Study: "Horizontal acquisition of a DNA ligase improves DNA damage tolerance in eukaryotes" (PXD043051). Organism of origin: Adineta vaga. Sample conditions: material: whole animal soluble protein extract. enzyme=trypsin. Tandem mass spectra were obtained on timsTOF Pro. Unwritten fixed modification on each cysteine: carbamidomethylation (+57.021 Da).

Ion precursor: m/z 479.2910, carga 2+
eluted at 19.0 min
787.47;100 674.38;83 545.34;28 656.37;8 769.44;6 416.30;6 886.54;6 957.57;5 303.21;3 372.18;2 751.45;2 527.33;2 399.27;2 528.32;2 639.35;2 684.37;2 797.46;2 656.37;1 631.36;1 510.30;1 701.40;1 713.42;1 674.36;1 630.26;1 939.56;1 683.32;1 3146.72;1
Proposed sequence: AVIEELKR
Confidence in the match: secure, 99%
Mods: none | Formula: C42H76N12O13 | Calculated mass: 956.5655 Da | Precursor error: +2.1 ppm | Bond coverage: 6 of 7 | Measured neutral mass: 956.567 Da | Residues whose order the peaks leave open: K7-R8
Explained peaks: 303.21 (y2), 372.18 (int IEE), 399.27 (y3-NH3), 416.30 (y3), 527.33 (y4-H2O), 528.32 (y4-NH3), 545.34 (y4), 656.37 (y5-H2O), 674.38 (y5), 787.47 (y6), 886.54 (y7), 957.57 (precursor)